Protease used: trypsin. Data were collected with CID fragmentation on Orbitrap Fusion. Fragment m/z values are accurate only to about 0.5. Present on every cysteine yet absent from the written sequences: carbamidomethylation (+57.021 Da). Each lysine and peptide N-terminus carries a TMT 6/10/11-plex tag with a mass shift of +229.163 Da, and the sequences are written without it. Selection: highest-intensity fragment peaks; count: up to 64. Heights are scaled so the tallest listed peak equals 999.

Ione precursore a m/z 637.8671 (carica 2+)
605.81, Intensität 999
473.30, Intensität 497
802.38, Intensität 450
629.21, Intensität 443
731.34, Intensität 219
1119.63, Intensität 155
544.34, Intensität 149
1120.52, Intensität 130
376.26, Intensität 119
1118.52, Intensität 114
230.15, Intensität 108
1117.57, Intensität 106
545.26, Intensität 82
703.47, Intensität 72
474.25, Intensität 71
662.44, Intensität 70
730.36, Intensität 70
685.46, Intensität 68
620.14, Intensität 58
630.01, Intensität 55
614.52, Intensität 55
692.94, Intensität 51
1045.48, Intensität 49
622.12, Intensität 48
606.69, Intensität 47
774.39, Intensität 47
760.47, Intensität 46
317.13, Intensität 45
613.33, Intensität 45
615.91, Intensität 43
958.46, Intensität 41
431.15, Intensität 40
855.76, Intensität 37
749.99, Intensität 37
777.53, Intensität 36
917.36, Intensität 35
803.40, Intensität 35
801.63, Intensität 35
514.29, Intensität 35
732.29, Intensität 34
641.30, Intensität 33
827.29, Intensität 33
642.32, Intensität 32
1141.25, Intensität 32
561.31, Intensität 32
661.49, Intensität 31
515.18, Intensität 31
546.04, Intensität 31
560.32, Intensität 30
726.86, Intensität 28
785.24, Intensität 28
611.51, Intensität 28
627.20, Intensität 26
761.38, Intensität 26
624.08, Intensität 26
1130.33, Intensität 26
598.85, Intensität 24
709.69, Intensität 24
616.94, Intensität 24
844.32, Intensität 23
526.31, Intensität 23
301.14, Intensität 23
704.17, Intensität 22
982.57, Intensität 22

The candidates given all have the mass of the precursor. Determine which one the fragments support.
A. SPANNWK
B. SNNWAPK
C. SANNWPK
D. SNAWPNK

B. For the b and y ions, the match counts are 5 for A, 11 for B, 6 for C and 6 for D.

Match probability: 0.99
Assigned peaks: 317.13 b1; 376.26 y1; 431.15 b2; 473.30 y2; 474.25 y2 iso1; 526.31 y3-18; 544.34 y3; 545.26 b3; 629.21 p-18(2+); 730.36 y4; 731.34 b4; 732.29 b4 iso1; 774.39 a5; 802.38 b5; 803.40 b5 iso1; 958.46 y6